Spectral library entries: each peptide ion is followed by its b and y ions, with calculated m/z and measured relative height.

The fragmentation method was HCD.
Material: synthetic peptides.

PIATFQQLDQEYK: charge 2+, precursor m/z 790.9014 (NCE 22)
147.113; 0.151 y1
211.144; 0.287 b2
282.181; 1.000 b3
310.176; 0.119 y2
383.229; 0.118 b4
530.297; 0.051 b5
567.277; 0.131 y4
658.356; 0.092 b6
682.304; 0.160 y5
685.833; 0.121 y11++
742.375; 0.078 y12++
795.388; 0.093 y6
923.447; 0.212 y7
1014.525; 0.134 b9
1051.505; 0.206 y8
1198.574; 0.164 y9
1299.622; 0.115 y10
1370.659; 0.357 y11

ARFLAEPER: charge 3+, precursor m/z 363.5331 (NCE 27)
175.119; 0.331 y1
201.111; 0.270 y3++
228.146; 0.096 b2
280.171; 0.012 b5++
304.162; 0.131 y2
375.214; 0.186 b3
401.214; 1.000 y3
431.227; 0.025 y7++
488.298; 0.385 b4
530.257; 0.088 y4
559.335; 0.569 b5
601.294; 0.058 y5
688.378; 0.103 b6

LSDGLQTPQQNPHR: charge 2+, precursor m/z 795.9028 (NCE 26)
175.119; 0.121 y1
373.172; 0.091 b4
409.231; 0.281 y3
486.256; 0.103 b5
523.274; 0.095 y4
553.279; 0.035 y9++
614.314; 0.102 b6
638.331; 0.254 y11++
651.332; 0.044 y5
695.845; 0.170 y12++
715.362; 0.148 b7
739.361; 0.127 y13++
876.443; 1.000 y7
977.491; 0.532 y8
1068.532; 0.030 b10
1105.550; 0.292 y9
1182.575; 0.033 b11

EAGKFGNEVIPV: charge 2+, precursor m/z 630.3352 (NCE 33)
118.086; 0.001 y1
201.087; 0.005 b2
215.139; 1.000 y2
258.108; 0.002 b3
328.223; 0.023 y3
386.203; 0.013 b4
417.193; 0.005 b8++
533.272; 0.020 b5
590.293; 0.009 b6
704.336; 0.014 b7
727.398; 0.004 y7
833.379; 0.051 b8
932.447; 0.055 b9
1045.531; 0.053 b10